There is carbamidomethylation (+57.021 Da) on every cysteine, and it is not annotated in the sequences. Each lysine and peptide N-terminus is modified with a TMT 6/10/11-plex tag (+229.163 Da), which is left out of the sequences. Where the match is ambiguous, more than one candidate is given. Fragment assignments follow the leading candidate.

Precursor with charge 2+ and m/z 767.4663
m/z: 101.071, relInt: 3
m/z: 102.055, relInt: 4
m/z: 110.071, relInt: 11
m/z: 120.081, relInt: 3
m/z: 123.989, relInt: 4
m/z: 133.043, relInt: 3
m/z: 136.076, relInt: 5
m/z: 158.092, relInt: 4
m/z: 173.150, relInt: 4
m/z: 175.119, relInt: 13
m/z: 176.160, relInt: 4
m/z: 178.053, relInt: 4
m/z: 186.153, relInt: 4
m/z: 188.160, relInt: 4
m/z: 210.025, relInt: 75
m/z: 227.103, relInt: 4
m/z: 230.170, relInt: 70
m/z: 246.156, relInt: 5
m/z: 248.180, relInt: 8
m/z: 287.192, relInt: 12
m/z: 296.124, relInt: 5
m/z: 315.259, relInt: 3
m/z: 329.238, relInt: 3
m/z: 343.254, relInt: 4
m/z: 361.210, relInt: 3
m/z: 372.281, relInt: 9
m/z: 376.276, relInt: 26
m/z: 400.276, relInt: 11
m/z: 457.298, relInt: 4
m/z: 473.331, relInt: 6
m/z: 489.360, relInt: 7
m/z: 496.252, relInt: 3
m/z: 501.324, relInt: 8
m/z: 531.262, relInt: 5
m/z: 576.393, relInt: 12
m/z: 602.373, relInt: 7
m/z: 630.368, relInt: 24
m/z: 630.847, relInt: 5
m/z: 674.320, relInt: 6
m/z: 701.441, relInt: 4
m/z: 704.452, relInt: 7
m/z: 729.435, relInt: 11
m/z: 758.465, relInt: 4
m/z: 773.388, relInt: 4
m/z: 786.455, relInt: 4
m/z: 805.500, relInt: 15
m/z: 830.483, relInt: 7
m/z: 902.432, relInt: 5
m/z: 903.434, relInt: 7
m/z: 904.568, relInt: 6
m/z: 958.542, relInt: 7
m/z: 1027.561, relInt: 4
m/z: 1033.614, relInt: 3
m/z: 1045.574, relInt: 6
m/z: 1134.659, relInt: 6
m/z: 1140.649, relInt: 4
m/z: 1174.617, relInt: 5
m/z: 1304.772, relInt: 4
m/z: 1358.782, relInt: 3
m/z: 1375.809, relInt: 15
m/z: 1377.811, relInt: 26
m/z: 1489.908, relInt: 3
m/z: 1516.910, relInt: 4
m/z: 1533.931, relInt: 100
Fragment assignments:
376.276,y(1) +K
489.360,y(2) +L
576.393,y(3) +S
704.452,y(4) +Q
805.500,y(5) +T
904.568,y(6) +V
1033.614,y(7) +E
1134.659,y(8) +T
287.192,b(1) +G
400.276,b(2) +L
501.324,b(3) +T
630.368,b(4) +E
729.435,b(5) +V
830.483,b(6) +T
958.542,b(7) +Q
1045.574,b(8) +S
1027.561,b(8)-H2O
1140.649,b(9)-H2O
372.281,a(2)
473.331,a(3)
602.373,a(4)
701.441,a(5)
758.465,precursor-H2O 2+
1533.931,precursor
101.071,immonium Q
102.055,immonium E
230.170,cleaved tag
Peptide candidates: {"GLTEVTQSLK": 0.99}
Mods: only the fixed ones | Formula: C62[13C]8H122N14[15N]2O21 | Mass error: +0.1 ppm | Share of listed intensity explained: 58% | Bond coverage: 9 of 9 | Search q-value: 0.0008 | Source protein: Tax1-binding protein 1 (TAX1BP1, Q86VP1) | Location: 205-214

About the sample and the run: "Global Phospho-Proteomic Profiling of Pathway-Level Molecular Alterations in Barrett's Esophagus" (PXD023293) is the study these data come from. Source species: Homo sapiens. Sample details: material: esophageal biopsy; multiplexed: Barrett's esophagus, paired adjacent normal and non-Barrett's control biopsies. Protein digestion was performed with trypsin. Data acquired on Q Exactive HF-X. Multiply charged fragments may be listed at their singly charged m/z, since the data were charge-deconvoluted.